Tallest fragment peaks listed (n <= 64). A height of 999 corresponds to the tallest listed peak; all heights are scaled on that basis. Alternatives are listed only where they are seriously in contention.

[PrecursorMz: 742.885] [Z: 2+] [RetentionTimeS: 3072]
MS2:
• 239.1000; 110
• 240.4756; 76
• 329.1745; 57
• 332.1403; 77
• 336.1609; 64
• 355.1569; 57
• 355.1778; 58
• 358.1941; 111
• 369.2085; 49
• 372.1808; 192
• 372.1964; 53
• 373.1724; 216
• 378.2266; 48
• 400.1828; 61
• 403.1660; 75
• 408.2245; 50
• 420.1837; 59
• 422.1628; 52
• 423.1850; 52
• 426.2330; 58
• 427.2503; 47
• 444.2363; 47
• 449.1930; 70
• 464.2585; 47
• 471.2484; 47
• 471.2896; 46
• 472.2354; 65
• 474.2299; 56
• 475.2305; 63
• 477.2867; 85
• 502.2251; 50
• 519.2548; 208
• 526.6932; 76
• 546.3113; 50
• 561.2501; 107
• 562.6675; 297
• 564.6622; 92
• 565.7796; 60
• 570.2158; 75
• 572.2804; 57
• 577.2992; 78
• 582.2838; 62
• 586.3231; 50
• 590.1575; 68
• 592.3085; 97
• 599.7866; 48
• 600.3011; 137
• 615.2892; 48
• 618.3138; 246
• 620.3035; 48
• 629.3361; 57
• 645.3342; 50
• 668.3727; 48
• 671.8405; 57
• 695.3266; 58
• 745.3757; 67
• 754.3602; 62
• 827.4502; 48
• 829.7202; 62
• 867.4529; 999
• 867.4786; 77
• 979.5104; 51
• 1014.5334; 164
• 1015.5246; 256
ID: VNSAVFPGLQGGPLE
P(correct): 0.80
Fragment assignments: 355.1569 b4-NH3 | 358.1941 y3 | 372.1808 b4 | 471.2484 b5 | 472.2354 y5 | 582.2838 y6-H2O | 600.3011 y6 | 618.3138 b6 | 867.4529 y9 | 867.4786 b9-H2O | 1014.5334 y10

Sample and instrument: The sample was taken from Caulobacter vibrioides NA1000. Conditions of this sample: strain: NA1000; medium: PYE. Protease: trypsin. Spectra from timsTOF Pro.